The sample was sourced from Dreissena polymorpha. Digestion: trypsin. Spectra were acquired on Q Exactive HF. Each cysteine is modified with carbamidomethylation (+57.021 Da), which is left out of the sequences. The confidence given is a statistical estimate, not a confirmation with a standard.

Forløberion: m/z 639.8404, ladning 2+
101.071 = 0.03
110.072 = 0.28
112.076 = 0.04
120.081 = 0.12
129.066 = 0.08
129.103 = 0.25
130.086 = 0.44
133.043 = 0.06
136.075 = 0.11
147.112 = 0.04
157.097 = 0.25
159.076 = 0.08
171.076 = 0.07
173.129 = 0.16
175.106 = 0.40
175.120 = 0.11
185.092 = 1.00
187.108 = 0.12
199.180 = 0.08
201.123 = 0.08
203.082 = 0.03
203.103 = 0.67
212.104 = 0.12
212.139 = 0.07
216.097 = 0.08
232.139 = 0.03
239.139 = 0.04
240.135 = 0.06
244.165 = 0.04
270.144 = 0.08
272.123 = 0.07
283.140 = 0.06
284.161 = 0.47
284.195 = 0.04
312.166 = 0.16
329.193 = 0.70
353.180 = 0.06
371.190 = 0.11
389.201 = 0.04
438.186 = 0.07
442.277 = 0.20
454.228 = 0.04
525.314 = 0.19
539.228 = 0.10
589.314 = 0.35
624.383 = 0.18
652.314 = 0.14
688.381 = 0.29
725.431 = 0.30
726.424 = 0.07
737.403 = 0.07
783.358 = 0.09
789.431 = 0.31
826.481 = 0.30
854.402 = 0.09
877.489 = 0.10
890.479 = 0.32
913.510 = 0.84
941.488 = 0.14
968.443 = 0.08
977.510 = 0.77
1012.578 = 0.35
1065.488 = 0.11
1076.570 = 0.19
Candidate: TTVSTTVM[+15.9949]IPGR (prob. 0.99)
PTMs: oxidation on M8
Calculated monoisotopic mass: 1277.6649 Da
Matched intensity: 69%
Source protein: Uncharacterized protein (DPMN_066041, A0A9D4BUP2)
Precursor neutral mass: 1277.666 Da
Residues the ladder does not order: none
Assignments:
173.129  internal TV-CO
175.106  a2
175.120  y1
185.092  b2-H2O
187.108  internal VS
201.123  internal TV
203.103  b2
232.139  y2
284.161  b3-H2O
312.166  y3-NH3
329.193  y3
371.190  b4-H2O
389.201  b4
442.277  y4
525.314  y5-CH4SO
589.314  y5
624.383  y6-CH4SO
688.381  y6
725.431  y7-CH4SO
789.431  y7
826.481  y8-CH4SO
890.479  y8
913.510  y9-CH4SO
977.510  y9
1012.578  y10-CH4SO
1076.570  y10
Probably mixed in: TNPNAMLTCMK/2 at m/z 640.79, with y1 147.112, b2 216.097, y3 438.186, y4 539.228, y5 652.314, y6 783.358, y9 1065.488